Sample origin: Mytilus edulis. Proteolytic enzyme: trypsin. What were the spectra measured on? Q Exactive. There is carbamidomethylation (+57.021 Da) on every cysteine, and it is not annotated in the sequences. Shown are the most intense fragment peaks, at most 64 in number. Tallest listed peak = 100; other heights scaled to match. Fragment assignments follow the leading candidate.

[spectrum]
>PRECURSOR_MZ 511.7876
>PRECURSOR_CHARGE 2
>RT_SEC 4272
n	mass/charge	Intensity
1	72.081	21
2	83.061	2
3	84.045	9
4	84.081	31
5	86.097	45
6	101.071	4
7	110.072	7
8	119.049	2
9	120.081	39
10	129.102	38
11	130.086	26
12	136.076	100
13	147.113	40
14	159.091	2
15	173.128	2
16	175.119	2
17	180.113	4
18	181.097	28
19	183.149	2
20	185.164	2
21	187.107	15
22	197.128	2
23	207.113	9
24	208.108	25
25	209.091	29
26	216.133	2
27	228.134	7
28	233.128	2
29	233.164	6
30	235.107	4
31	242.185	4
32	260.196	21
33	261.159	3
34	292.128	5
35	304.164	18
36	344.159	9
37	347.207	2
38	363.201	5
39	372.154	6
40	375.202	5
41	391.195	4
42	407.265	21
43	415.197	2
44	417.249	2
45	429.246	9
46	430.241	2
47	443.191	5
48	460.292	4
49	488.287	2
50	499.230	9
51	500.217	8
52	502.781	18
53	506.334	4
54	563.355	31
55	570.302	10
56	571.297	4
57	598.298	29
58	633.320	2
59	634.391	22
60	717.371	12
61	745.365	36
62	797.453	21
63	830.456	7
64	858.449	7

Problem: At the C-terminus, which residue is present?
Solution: K, lysine.

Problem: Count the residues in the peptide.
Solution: 9 residues.

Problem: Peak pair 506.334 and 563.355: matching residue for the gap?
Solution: For a gap of 57.021, the match is glycine (G), with residue mass 57.021.

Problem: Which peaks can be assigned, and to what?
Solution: V immonium = 72.08, Q-NH3 immonium = 84.05, K-NH3 immonium = 84.08, L/I immonium = 86.10, a1 = 101.07, F immonium = 120.08, y1-H2O = 129.10, y1-NH3 = 130.09, Y immonium = 136.08, y1 = 147.11, int. YA-CO = 207.11, b2-H2O = 208.11, b2-NH3 = 209.09, int. AGV = 228.13, int. FL-CO = 233.16, int. YA = 235.11, y2-H2O = 242.19, y2 = 260.20, int. FL = 261.16, int. YAG = 292.13, int. GVF = 304.16, b3-NH3 = 372.15, int. AGVF = 375.20, int. YAGV = 391.20, y3 = 407.27, int. GVFL = 417.25, b4-NH3 = 443.19, b5-H2O = 499.23, b5-NH3 = 500.22, p-H2O++ = 502.78, y4 = 506.33, y5 = 563.36, b6-H2O = 598.30, y6 = 634.39, b7-H2O = 745.37, y7 = 797.45, b8-H2O = 858.45

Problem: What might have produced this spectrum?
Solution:
1. QPYAGVFLK	0.99

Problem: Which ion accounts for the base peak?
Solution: The m/z 136.076 peak is Y immonium, meaning the immonium ion of tyrosine.

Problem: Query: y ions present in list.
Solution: y1, y2, y3, y4, y5, y6 and y7.

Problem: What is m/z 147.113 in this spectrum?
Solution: m/z 147.113 = y1; the last residue (K), charge 1+.

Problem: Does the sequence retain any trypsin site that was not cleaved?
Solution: None present.